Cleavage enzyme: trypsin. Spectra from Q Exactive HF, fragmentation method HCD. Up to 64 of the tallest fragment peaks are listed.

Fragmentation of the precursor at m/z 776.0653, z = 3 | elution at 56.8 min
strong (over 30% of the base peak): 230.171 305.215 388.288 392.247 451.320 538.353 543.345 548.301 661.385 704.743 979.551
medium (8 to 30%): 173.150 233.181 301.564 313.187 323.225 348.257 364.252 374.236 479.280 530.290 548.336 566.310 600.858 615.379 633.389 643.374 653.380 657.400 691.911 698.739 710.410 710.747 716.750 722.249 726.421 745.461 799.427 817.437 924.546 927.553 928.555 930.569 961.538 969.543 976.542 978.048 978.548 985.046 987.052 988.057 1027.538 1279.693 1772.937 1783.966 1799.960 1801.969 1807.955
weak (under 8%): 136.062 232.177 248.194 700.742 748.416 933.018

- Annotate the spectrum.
  cleaved tag (305.215); a1 (364.252); b1 (392.247); y1 (451.320); b2 (479.280); y2 (538.353); y4 2+ (543.345); b3-H2O (548.301); b3 (566.310); y5 2+ (600.858); y3 (653.380); y6 2+ (657.400); b4-H2O (661.385); y7-H3PO4 2+ (691.911); b5-H3PO4 (748.416)

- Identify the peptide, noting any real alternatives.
  (tmtpro)-SSSIS(ph)S(ph)IDK(tmtpro)DSK(tmtpro) - 90%; else (tmtpro)-SSS(ph)ISS(ph)IDK(tmtpro)DSK(tmtpro) - 10%

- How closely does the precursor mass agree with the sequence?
  Calculation gives m/z 776.0635, hence an error of +2.3 ppm.

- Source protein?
  Syntaxin-binding protein 5-like (Stxbp5l, Q5DQR4), residues 817 to 828.